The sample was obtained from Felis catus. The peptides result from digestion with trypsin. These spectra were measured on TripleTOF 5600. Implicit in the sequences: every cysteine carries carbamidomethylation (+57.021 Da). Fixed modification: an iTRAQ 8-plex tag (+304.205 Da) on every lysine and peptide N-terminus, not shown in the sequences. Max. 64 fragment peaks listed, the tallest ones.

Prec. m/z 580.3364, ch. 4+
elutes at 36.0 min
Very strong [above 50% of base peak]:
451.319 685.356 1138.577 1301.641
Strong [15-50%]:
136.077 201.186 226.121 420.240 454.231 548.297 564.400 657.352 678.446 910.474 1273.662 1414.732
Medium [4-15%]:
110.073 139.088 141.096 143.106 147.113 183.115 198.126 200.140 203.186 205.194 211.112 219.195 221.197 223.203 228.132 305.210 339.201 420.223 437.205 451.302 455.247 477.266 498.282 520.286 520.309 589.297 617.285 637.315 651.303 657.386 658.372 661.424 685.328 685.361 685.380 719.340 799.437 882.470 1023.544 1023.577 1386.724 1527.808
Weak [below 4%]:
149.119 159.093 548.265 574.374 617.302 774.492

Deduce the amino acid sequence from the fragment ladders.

For precursor m/z 580.3364 and charge 4+: neutral mass 2317.316 Da.

y fragments, read from the C-terminus, starting with one water and one proton (19.018):
y1 451.319: +432.301 = K(+304.21)
y2 564.400: +113.081 = L/I
y3 678.446: +114.046 = N
From: last y ion; to: whole peptide (MH+); difference: 1639.88 = residues left unassigned

b series, N-terminal residue first, counted from a proton (1.007):
b1 420.240: +419.233 = D with the terminal +304.21
b2 477.266: +57.026 = G
b3 548.297: +71.031 = A
b4 685.356: +137.059 = H
b6 910.474: +225.118 = tentatively P + Q, order unknown
b7 1023.544: +113.070 = L/I
b8 1138.577: +115.033 = D
b9 1301.641: +163.064 = Y
b10 1414.732: +113.091 = L/I
b11 1527.808: +113.076 = L/I

b 1527.808 plus y 678.446 differs from the neutral mass plus two protons by 113.08 = L/I

Reading, N- to C-terminus: DGAH<225.118>LDYLLLNLK (unresolved stretches are given as masses). L = Leu or Ile.

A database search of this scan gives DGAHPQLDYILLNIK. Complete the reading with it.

The gap of 225.118 is PQ, calculated 225.111.
Calculated mass 2317.326 Da; observed 2317.316 Da.

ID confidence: 0.99
Interpreted peaks: 451.319 y1; 564.400 y2; 678.446 y3; 420.240 b1; 477.266 b2; 548.297 b3; 685.356 b4; 910.474 b6; 1023.544 b7; 1138.577 b8; 1301.641 b9; 1414.732 b10; 1527.808 b11; 661.424 y3-NH3; 774.492 y4-NH3; 520.309 a3; 882.470 a6; 1386.724 a10; 200.140 internal LN-CO; 228.132 internal LN; 339.201 internal PQL; 454.231 internal PQLD; 110.073 imm. H; 136.077 imm. Y; 305.210 cleaved tag